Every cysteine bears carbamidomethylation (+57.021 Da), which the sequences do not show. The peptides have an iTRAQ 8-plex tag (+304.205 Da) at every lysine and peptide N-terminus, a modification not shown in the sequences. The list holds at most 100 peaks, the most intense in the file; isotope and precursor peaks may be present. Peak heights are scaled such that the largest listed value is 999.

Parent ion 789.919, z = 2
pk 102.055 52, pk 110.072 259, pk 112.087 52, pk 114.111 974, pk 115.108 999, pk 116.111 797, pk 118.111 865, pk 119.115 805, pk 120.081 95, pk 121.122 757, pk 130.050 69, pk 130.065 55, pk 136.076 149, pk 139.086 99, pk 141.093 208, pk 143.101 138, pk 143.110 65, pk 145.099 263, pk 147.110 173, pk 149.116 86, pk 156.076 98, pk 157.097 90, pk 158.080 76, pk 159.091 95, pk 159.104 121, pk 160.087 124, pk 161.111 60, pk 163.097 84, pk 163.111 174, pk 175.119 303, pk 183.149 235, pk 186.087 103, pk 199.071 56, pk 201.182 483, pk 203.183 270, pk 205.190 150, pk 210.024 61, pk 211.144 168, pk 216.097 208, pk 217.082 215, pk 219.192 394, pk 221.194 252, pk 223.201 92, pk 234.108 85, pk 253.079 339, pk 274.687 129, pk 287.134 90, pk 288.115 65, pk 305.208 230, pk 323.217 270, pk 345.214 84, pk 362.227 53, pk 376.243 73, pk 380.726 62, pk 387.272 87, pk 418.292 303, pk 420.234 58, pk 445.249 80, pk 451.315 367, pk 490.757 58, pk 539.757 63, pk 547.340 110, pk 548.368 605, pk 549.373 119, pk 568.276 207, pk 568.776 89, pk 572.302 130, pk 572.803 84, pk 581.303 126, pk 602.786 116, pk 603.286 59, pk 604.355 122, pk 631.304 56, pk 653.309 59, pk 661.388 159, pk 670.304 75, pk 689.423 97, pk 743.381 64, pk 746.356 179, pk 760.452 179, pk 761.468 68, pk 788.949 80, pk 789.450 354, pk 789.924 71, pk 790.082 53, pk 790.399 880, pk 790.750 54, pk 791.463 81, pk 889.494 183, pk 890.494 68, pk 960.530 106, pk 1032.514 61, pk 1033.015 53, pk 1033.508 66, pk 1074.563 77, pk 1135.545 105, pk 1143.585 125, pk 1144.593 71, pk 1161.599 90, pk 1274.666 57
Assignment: IENVEANSLANT
Conf.: secure
Modified residues: only the fixed ones; Molecular formula: C59[13C]7H111N18[15N]O25; Explained intensity: 40%; Cleavages seen: 10 of 11; Source protein: Paramyosin (C7M84_006921, A0A3R7QCP1); Residues: 675-686; Cleavage: one end was not made by the enzyme
Fragment ions: 102.055 = y1-H2O; 114.111 = tag reporter; 115.108 = tag reporter; 116.111 = tag reporter; 118.111 = tag reporter; 119.115 = tag reporter; 121.122 = tag reporter; 216.097 = y2-H2O; 217.082 = y2-NH3; 234.108 = y2; 287.134 = y3-H2O; 288.115 = y3-NH3; 418.292 = b1; 547.340 = b2; 661.388 = b3; 760.452 = b4; 889.494 = b5; 890.494 = b5 M+1; 960.530 = b6; 1032.514 = y10; 1074.563 = b7; 1143.585 = b8-H2O; 1144.593 = b8-H2O M+1; 1161.599 = b8; 1274.666 = b9

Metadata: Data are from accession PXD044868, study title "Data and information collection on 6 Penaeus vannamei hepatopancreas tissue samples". Sampled organism(s): Penaeus vannamei. Recorded for this sample: material: hepatopancreas; treatment: white spot syndrome virus infection; time: 12 h post infection. Peptides were produced with trypsin as the protease. Mass spectrometer used: Q Exactive HF.